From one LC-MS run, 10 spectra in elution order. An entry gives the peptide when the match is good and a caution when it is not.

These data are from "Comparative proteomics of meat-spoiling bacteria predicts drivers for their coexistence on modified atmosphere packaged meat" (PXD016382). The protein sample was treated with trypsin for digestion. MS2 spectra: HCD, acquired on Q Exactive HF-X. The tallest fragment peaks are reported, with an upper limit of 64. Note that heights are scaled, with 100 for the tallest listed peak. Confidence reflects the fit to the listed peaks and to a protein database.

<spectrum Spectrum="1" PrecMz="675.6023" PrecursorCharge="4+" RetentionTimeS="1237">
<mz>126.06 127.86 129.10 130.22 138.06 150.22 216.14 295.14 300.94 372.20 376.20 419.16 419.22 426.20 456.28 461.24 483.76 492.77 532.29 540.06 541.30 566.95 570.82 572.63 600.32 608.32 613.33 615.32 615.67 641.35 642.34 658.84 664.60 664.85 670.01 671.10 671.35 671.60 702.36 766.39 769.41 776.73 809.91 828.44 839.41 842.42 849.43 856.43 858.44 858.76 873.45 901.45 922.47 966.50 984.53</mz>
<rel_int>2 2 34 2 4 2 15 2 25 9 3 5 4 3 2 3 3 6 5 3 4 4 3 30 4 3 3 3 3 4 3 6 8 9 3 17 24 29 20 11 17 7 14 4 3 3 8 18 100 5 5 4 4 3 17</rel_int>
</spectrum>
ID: TNRPATQSKPSQSTSARPAQSGTANR
Confidence in the match: 0.90
Mass error: +11.3 ppm; Explained intensity: 74%; Cleavages seen: 13 of 25; Protein: Translation initiation factor IF-2 (infB, A0A5F0MBC6)
Labelled peaks:
  461.24 y4
  901.45 y9
  608.32 y12 2+
  658.84 y13 2+
  702.36 y14 2+
  766.39 y15 2+
  809.91 y16 2+
  858.44 y17 2+
  572.63 y17 3+
  922.47 y18 2+
  615.32 y18 3+
  776.73 y23 3+
  372.20 b3
  641.35 b6
  769.41 b7
  856.43 b8
  984.53 b9
  492.77 b9 2+
  541.30 b10 2+
  600.32 b17 3+
  842.42 b25 3+
  849.43 y17-H2O 2+
  376.20 b7-H2O 2+
  839.41 b8-NH3
  483.76 b9-H2O 2+
  532.29 b10-H2O 2+
  828.44 a8
  671.10 prec-H2O 4+
  671.35 prec-NH3 4+
  216.14 SK internal
  613.33 PATQSK internal
  671.60 prec-NH3 4+ M+1

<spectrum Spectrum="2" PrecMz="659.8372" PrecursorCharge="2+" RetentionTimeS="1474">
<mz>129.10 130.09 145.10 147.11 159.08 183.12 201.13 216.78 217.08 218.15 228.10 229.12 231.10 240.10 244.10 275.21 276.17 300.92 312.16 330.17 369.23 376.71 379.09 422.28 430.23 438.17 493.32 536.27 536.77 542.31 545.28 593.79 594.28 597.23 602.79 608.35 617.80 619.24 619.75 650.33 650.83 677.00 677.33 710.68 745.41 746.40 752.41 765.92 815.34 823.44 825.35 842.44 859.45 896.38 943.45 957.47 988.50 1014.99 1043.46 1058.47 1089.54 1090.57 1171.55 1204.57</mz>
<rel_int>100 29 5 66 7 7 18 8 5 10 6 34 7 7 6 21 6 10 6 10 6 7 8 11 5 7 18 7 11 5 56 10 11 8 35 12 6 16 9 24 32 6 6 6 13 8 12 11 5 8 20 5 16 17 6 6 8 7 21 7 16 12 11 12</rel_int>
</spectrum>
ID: IDTENHDAFKK via the M+1 peak
Confidence in the match: 0.99
Explained intensity: 74%; Cleavages seen: 10 of 10; Protein: tRNA uridine(34) hydroxylase (trhO, A0A2R8A1M9)
Labelled peaks:
  147.11 y1
  275.21 y2
  422.28 y3
  493.32 y4
  608.35 y5
  745.41 y6
  859.45 y7
  430.23 y7 2+
  988.50 y8
  1089.54 y9
  545.28 y9 2+
  1204.57 y10
  602.79 y10 2+
  229.12 b2
  330.17 b3
  825.35 b7
  896.38 b8
  1043.46 b9
  1171.55 b10
  129.10 y1-H2O
  130.09 y1-NH3
  536.27 y9-H2O 2+
  536.77 y9-NH3 2+
  593.79 y10-H2O 2+
  594.28 y10-NH3 2+
  312.16 b3-H2O
  201.13 a2
  650.33 prec-H2O 2+
  650.83 prec-NH3 2+
  217.08 DT internal
  231.10 TE internal
  244.10 EN internal
  276.17 FK internal

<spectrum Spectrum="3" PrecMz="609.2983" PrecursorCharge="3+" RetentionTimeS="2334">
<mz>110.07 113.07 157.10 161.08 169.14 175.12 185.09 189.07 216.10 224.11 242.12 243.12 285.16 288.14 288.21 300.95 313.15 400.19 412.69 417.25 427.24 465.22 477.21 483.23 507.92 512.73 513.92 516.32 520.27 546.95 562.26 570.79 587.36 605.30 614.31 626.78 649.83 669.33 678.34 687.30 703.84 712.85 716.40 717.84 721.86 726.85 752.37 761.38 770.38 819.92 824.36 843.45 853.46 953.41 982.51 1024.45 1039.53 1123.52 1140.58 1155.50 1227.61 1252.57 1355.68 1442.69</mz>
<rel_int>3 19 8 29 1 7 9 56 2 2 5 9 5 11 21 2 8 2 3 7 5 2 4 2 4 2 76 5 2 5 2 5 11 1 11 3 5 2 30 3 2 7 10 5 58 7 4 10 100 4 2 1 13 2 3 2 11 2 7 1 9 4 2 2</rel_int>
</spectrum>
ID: ATDSYFSAEPPQEINR via the M+1 peak
Confidence in the match: 0.30
Labelled peaks:
  175.12 y1
  853.46 y7
  427.24 y7 2+
  982.51 y8
  1140.58 y10
  570.79 y10 2+

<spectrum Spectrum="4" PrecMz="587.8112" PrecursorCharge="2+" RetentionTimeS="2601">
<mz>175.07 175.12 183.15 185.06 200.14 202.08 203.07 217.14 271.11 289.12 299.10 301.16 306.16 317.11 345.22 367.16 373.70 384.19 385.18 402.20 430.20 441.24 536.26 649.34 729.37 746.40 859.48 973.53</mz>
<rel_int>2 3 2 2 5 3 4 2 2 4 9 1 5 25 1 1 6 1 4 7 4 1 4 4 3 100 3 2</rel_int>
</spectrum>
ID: unknown

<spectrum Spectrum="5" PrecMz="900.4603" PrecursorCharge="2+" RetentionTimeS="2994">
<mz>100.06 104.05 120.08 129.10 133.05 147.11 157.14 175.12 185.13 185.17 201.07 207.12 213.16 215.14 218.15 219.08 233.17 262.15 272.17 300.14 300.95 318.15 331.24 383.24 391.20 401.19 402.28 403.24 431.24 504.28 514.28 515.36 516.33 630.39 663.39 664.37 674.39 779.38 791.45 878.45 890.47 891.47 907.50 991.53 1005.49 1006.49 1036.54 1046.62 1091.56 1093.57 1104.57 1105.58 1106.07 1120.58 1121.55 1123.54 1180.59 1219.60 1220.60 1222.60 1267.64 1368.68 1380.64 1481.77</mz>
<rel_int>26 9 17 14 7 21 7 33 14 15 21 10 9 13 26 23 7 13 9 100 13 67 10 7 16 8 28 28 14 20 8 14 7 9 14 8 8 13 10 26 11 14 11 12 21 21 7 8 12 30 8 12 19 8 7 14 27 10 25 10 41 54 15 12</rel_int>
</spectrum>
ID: MSVITSSGENYDIALAK via the M+1 peak
Confidence in the match: 0.99
Explained intensity: 54%; Cleavages seen: 14 of 16
Labelled peaks:
  147.11 y1
  218.15 y2
  331.24 y3
  402.28 y4
  515.36 y5
  630.39 y6
  907.50 y8
  1036.54 y9
  1093.57 y10
  1180.59 y11
  1267.64 y12
  1368.68 y13
  1481.77 y14
  219.08 b2
  318.15 b3
  431.24 b4
  129.10 y1-H2O
  890.47 y8-NH3
  201.07 b2-H2O
  300.14 b3-H2O
  514.28 b5-H2O
  157.14 IA-CO internal
  185.13 IA internal
  185.17 VI-CO internal
  213.16 VI internal
  215.14 IT internal
  104.05 imm. M

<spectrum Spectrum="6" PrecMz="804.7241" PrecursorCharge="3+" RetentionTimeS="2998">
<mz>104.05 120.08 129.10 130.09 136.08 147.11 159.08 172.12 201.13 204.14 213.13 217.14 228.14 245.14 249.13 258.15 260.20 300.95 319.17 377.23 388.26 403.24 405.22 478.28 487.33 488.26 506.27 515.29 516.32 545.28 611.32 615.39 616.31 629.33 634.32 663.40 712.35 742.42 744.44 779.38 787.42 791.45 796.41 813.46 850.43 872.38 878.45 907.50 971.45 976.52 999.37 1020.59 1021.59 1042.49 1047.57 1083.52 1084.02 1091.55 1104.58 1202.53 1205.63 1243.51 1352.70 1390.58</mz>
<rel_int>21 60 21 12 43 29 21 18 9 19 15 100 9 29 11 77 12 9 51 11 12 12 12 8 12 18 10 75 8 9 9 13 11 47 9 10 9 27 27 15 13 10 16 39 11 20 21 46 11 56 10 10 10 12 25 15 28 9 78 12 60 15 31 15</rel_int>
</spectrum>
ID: MIAGETHESGDDFLYEQVQIK via the M+2 peak
Confidence in the match: 0.99
Explained intensity: 35%; Cleavages seen: 10 of 20; Protein: PRD domain-containing protein (MX635_09635, A0AAW8REW7)
Labelled peaks:
  147.11 y1
  260.20 y2
  388.26 y3
  487.33 y4
  615.39 y5
  744.44 y6
  907.50 y7
  1020.59 y8
  1083.52 y19 2+
  245.14 b2
  1243.51 b12
  1390.58 b13
  129.10 y1-H2O
  130.09 y1-NH3
  217.14 a2
  104.05 imm. M
  120.08 imm. F
  136.08 imm. Y
  1021.59 y8 M+1
  1084.02 y19 2+ M+1

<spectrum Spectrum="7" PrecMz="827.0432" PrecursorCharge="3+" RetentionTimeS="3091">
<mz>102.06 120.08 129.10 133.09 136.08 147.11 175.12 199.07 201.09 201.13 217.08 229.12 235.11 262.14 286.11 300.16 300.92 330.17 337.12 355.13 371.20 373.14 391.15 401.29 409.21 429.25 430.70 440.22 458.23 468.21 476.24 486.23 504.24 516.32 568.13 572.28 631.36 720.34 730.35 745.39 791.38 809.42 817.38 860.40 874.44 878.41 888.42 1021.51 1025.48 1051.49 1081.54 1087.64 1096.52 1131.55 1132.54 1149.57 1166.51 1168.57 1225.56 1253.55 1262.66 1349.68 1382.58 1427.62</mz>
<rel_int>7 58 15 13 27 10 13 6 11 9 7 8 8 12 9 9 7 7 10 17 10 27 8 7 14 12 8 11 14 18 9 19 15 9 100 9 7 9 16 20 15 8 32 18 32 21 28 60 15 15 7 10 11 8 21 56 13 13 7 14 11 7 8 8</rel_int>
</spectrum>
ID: ERGETFASFAESDYASGTYFDK via the M+1 peak
Confidence in the match: 0.99
Explained intensity: 39%; Cleavages seen: 15 of 21
Labelled peaks:
  147.11 y1
  262.14 y2
  409.21 y3
  572.28 y4
  730.35 y6
  817.38 y7
  888.42 y8
  1051.49 y9
  1166.51 y10
  1253.55 y11
  1382.58 y12
  720.34 b6
  791.38 b7
  878.41 b8
  1025.48 b9
  1096.52 b10
  1225.56 b11
  1427.62 b13
  129.10 y1-H2O
  860.40 b8-H2O
  430.70 b8-H2O 2+
  504.24 b9-H2O 2+
  102.06 a1
  120.08 imm. F
  136.08 imm. Y

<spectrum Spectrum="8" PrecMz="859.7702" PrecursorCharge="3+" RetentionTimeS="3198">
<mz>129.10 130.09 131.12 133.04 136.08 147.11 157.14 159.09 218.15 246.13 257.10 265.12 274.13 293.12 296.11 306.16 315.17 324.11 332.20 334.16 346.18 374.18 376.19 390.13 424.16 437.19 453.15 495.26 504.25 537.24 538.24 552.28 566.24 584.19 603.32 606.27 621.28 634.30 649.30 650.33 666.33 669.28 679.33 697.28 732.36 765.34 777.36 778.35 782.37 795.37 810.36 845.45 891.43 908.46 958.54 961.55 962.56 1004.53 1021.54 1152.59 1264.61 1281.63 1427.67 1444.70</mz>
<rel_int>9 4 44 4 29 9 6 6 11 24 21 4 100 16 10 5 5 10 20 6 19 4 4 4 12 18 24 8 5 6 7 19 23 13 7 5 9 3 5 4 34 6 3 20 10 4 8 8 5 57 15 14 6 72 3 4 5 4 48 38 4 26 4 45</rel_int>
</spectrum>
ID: WFVKPGDTINEDDTLLEVQNDK via the M+1 peak
Confidence in the match: 0.85
Explained intensity: 8%; Cleavages seen: 8 of 21
Labelled peaks:
  147.11 y1
  376.19 y3
  504.25 y4
  603.32 y5
  732.36 y6
  845.45 y7
  958.54 y8
  334.16 b2
  129.10 y1-H2O
  130.09 y1-NH3
  306.16 a2
  159.09 imm. W

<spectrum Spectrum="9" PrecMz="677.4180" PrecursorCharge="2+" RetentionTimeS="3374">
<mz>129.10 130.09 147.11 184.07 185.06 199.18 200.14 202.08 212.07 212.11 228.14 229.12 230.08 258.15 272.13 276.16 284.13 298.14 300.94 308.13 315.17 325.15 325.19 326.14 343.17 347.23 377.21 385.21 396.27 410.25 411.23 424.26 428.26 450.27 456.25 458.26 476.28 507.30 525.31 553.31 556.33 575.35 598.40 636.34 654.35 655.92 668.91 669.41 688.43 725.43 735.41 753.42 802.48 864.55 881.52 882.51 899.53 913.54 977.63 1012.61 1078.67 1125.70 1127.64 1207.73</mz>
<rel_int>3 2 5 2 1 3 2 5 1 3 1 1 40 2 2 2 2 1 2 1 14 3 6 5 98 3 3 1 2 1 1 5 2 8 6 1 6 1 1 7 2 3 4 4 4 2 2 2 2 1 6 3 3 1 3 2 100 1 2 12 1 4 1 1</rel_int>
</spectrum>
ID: not identified

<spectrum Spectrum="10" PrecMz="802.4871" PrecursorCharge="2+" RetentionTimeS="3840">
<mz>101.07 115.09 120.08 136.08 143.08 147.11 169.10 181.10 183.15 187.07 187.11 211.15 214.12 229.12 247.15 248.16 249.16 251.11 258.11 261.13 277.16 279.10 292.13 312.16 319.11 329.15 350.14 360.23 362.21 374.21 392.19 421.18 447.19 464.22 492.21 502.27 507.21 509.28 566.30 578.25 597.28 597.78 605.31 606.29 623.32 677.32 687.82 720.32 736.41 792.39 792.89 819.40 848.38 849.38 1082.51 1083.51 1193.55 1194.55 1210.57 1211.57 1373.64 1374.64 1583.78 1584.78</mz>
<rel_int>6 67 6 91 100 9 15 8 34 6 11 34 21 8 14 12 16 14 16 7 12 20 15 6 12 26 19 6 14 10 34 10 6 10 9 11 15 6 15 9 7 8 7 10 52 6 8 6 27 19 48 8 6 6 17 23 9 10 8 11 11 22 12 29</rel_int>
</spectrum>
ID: unidentified